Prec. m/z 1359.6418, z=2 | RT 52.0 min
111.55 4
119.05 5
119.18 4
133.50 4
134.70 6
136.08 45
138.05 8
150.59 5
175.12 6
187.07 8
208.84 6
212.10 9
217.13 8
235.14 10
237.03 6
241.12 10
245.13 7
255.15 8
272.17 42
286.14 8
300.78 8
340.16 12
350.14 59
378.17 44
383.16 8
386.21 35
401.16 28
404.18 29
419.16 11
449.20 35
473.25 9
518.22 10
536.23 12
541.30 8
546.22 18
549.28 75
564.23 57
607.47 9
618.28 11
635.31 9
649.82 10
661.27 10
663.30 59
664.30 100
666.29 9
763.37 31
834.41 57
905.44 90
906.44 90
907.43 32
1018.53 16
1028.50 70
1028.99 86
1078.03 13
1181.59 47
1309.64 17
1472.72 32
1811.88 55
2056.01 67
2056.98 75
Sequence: GEYVDVPFPNQYQYIAAVDYNPR
Estimated probability: 99%
Modifications: none; Formula: C126H176N30O38; Calculated mass: 2717.2762 Da; Error: -2.6 ppm; Explained intensity: 76%; Backbone bonds with an ion: 18 of 22; Species: Homo sapiens; Observed mass: 2717.269 Da; Order not fixed by the main ion series: G1-E2, P7-F8, P9-Q11
Peaks accounted for: imm(Y) (136.08) | y(1)+ (175.12) | b(2)+ (187.07) | internal PN (212.10) | internal PF-CO (217.13) | internal PF (245.13) | y(2)-NH3+ (255.15) | y(2)+ (272.17) | internal AVD (286.14) | internal PNQ (340.16) | b(3)+ (350.14) | internal YVD (378.17) | y(3)+ (386.21) | b(4)+ (449.20) | a(5)+ (536.23) | b(5)-H2O+ (546.22) | y(4)+ (549.28) | b(5)+ (564.23) | b(6)+ (663.30) | y(5)+ (664.30) | y(6)+ (763.37) | y(7)+ (834.41) | y(8)+ (905.44) | y(15)++ (906.44) | b(8)+ (907.43) | y(9)+ (1018.53) | y(17)++ (1028.50) | y(18)++ (1078.03) | y(10)+ (1181.59) | y(11)+ (1309.64) | y(12)+ (1472.72) | y(15)+ (1811.88) | y(17)+ (2056.01)

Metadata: Biological source: Homo sapiens. The protein sample was treated with trypsin for digestion. Fragmented by HCD.